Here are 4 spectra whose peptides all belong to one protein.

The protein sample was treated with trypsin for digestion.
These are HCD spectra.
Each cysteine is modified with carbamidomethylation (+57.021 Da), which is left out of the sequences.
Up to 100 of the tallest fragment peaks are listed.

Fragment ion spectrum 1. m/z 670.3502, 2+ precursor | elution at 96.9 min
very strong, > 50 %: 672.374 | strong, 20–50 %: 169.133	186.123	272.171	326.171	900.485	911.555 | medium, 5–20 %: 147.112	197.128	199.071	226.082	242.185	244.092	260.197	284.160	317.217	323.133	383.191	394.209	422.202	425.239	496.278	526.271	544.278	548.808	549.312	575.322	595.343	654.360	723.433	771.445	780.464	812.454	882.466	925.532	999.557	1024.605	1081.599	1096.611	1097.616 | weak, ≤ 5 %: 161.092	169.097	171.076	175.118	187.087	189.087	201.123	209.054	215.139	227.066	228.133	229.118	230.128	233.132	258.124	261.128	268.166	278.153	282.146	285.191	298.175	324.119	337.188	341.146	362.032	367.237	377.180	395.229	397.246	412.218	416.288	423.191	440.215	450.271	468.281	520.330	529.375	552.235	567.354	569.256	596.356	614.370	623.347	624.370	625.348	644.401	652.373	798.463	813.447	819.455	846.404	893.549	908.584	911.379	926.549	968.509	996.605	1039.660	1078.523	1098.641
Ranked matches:
1. ENPVEVPPSLMK, probability 99%
Identified fragments: [(147.112, "y1"), (226.082, "b2-H2O"), (227.066, "b2-NH3"), (244.092, "b2"), (261.128, "y2-NH3"), (278.153, "y2"), (282.146, "internal PPS"), (298.175, "internal PSL"), (323.133, "b3-H2O"), (324.119, "b3-NH3"), (326.171, "internal PVE"), (341.146, "b3"), (395.229, "internal PPSL"), (412.218, "a4"), (422.202, "b4-H2O"), (423.191, "b4-NH3"), (425.239, "internal PVEV"), (440.215, "b4"), (526.271, "internal PPSLM"), (548.808, "y10++"), (549.312, "y10++ M+1"), (552.235, "b5-NH3"), (569.256, "b5"), (575.322, "y5"), (654.360, "y6-H2O"), (672.374, "y6"), (771.445, "y7"), (882.466, "y8-H2O"), (900.485, "y8"), (999.557, "y9"), (1096.611, "y10"), (1097.616, "y10 M+1")]
Likely co-fragmented peptide: STLKPGLDLVGKI, charge 2, m/z 670.91; its peaks: b2 189.087, y2 260.197, y3 317.217, y4 416.288, y6 644.401, b8 812.454, y9 911.555, b9 925.532, b10 1024.605

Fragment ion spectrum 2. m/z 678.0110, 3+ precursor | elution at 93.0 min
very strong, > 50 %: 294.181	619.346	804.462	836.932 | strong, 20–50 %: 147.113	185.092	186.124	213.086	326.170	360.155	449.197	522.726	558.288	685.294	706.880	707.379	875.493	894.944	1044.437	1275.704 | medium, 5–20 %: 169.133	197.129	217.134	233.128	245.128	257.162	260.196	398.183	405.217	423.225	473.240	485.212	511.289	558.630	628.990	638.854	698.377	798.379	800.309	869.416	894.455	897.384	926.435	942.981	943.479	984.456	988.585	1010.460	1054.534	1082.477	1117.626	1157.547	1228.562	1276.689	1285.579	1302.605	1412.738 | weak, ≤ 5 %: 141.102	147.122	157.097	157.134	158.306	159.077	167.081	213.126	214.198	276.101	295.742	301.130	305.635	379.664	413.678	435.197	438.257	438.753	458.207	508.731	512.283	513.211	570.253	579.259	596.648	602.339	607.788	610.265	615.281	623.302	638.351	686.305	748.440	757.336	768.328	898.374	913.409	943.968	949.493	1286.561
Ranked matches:
1. FPDPYHSAELAGKPVEFK, probability 99%
Identified fragments: [(147.113, "y1"), (159.077, "internal SA"), (169.133, "internal PV-CO"), (185.092, "internal PD-CO"), (186.124, "internal GK"), (197.129, "internal PV"), (213.086, "internal PD"), (217.134, "a2"), (245.128, "b2"), (257.162, "internal AGK"), (294.181, "y2"), (301.130, "internal YH"), (326.170, "internal PVE"), (360.155, "b3"), (398.183, "internal PYH"), (405.217, "y3-H2O"), (413.678, "b7-H2O++"), (423.225, "y3"), (438.257, "y8++"), (449.197, "b8-H2O++"), (458.207, "b8++"), (473.240, "internal PVEF"), (485.212, "internal PYHS"), (513.211, "internal DPYH"), (522.726, "b9++"), (570.253, "b10-H2O++"), (579.259, "b10++"), (610.265, "internal PDPYH"), (619.346, "y5"), (628.990, "y17+++"), (638.351, "y12++"), (685.294, "internal PYHSAE"), (698.377, "y13-NH3++"), (706.880, "y13++"), (707.379, "y13++ M+1"), (757.336, "b6"), (804.462, "y7"), (836.932, "y15++"), (875.493, "y8"), (894.455, "y16++"), (897.384, "b8-H2O"), (942.981, "y17++"), (943.479, "y17++ M+1"), (988.585, "y9"), (1044.437, "b9"), (1117.626, "y10"), (1228.562, "b11"), (1275.704, "y12"), (1285.579, "b12"), (1412.738, "y13")]

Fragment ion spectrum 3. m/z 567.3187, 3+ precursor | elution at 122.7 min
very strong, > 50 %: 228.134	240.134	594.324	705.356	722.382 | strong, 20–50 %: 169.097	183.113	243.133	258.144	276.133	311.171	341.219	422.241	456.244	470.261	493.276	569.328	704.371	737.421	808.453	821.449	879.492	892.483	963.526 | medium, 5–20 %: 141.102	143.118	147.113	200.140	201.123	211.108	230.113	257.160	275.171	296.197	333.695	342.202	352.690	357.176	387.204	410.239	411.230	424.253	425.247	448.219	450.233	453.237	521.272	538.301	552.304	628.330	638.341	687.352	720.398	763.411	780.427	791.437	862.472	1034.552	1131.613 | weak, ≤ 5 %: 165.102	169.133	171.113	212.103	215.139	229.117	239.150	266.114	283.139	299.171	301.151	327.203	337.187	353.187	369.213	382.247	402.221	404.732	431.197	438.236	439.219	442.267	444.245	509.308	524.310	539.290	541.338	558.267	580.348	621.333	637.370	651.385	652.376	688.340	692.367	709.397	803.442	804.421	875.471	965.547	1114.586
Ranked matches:
1. LNIEVPAAAVQTAFQK, probability 99%
Identified fragments: [(141.102, "internal PA-CO"), (143.118, "internal AV-CO"), (147.113, "y1"), (169.097, "internal PA"), (171.113, "internal AV"), (200.140, "a2"), (201.123, "internal EV-CO"), (211.108, "b2-NH3"), (212.103, "internal QT-H2O"), (215.139, "internal IE-CO"), (228.134, "b2"), (229.117, "internal EV"), (230.113, "internal QT"), (240.134, "internal PAA"), (243.133, "internal IE"), (257.160, "y2-H2O"), (258.144, "y2-NH3"), (275.171, "y2"), (276.133, "internal FQ"), (283.139, "internal QTA-H2O"), (299.171, "internal AVQ"), (301.151, "internal QTA"), (311.171, "internal PAAA"), (341.219, "b3"), (342.202, "internal IEV"), (352.690, "y6-H2O++"), (357.176, "internal NIE"), (402.221, "y7-H2O++"), (410.239, "internal PAAAV"), (411.230, "y7++"), (422.241, "y3"), (438.236, "y8-NH3++"), (442.267, "a4"), (448.219, "internal QTAF"), (453.237, "b4-NH3"), (456.244, "internal NIEV"), (470.261, "b4"), (493.276, "y4"), (538.301, "internal PAAAVQ"), (541.338, "a5"), (552.304, "b5-NH3"), (569.328, "b5"), (594.324, "y5"), (704.371, "y6-H2O"), (705.356, "y6-NH3"), (720.398, "b7-NH3"), (722.382, "y6"), (737.421, "b7"), (803.442, "y7-H2O"), (804.421, "y7-NH3"), (808.453, "b8"), (821.449, "y7"), (862.472, "b9-NH3"), (879.492, "b9"), (892.483, "y8"), (963.526, "y9"), (1034.552, "y10"), (1114.586, "y11-NH3"), (1131.613, "y11")]

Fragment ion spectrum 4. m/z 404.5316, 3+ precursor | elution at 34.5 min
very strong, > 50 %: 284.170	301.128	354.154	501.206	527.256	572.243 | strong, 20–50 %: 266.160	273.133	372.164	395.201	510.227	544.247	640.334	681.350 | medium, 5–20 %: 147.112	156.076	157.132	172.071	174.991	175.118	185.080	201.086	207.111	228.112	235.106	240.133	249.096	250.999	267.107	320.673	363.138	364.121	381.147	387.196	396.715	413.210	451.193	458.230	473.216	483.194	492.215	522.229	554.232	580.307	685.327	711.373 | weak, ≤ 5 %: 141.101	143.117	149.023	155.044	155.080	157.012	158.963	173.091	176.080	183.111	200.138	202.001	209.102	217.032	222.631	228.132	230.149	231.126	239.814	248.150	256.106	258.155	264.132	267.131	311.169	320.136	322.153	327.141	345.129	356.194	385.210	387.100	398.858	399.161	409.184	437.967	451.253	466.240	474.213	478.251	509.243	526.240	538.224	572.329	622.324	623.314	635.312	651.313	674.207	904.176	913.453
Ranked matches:
1. HYAEALNEHK, probability 99%
Identified fragments: [(147.112, "y1"), (173.091, "internal AE-CO"), (200.138, "internal LN-CO"), (201.086, "internal AE"), (207.111, "y3++"), (228.132, "internal LN"), (235.106, "internal YA"), (249.096, "internal EH-H2O"), (264.132, "y4++"), (266.160, "y2-H2O"), (267.107, "internal EH"), (273.133, "a2"), (284.170, "y2"), (301.128, "b2"), (320.673, "y5++"), (354.154, "b3-H2O"), (356.194, "y6++"), (363.138, "internal NEH-H2O"), (372.164, "b3"), (381.147, "internal NEH"), (395.201, "y3-H2O"), (398.858, "parent-NH3+++"), (413.210, "y3"), (483.194, "b4-H2O"), (501.206, "b4"), (509.243, "y4-H2O"), (510.227, "y4-NH3"), (527.256, "y4"), (544.247, "a5"), (554.232, "b5-H2O"), (572.243, "b5"), (622.324, "y5-H2O"), (623.314, "y5-NH3"), (640.334, "y5"), (685.327, "b6"), (711.373, "y6")]

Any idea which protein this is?
Trigger factor (tig, Q6MH01, Bdellovibrio bacteriovorus).

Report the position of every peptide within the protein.
LNIEVPAAAVQTAFQK (15-30), HYAEALNEHK (74-83), FPDPYHSAELAGKPVEFK (219-236), ENPVEVPPSLMK (298-309).

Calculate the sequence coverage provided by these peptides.
They cover 13% of the protein, 56 of its 437 residues.